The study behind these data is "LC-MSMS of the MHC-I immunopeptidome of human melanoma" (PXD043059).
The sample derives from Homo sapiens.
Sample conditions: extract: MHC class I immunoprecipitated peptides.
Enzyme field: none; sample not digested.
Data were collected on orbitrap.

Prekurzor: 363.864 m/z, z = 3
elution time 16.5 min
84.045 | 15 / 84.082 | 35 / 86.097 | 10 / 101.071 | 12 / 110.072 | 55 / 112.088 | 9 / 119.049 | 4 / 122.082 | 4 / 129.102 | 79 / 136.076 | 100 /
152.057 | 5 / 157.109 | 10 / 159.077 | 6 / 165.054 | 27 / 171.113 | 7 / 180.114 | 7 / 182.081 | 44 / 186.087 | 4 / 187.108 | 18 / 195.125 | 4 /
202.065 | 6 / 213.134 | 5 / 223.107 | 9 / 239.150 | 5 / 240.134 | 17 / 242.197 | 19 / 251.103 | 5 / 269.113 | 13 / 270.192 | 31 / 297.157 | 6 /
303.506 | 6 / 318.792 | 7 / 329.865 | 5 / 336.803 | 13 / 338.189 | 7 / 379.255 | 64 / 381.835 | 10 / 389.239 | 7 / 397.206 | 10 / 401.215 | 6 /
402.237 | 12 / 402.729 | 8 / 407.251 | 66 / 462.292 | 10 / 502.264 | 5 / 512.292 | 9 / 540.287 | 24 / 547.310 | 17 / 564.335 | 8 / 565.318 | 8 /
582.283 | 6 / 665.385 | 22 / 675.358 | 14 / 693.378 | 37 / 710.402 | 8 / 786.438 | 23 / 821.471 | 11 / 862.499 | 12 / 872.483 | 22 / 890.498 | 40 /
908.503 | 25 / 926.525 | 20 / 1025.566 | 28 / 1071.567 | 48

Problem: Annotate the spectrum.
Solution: 182.081 = y1 | 269.113 = y2 | 397.206 = y3 | 582.283 = y5 | 270.192 = b2 | 407.251 = b3 | 565.318 = b5 | 693.378 = b6 | 821.471 = b7 | 908.503 = b8 | 251.103 = y2-H2O | 389.239 = b3-H2O | 195.125 = b3-H2O 2+ | 547.310 = b5-H2O | 338.189 = b6-H2O 2+ | 402.237 = b7-H2O 2+ | 402.729 = b7-NH3 2+ | 890.498 = b8-H2O | 242.197 = a2 | 379.255 = a3 | 665.385 = a6 | 159.077 = int. TG | 186.087 = int. GQ | 401.215 = int. GQKS | 84.045 = immonium Q-NH3 | 84.082 = immonium K-NH3 | 86.097 = immonium L/I | 101.071 = immonium Q | 110.072 = immonium H | 112.088 = immonium R-NH3 | 136.076 = immonium Y

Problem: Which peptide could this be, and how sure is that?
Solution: RIHTGQKSY
Chance of being right: 0.99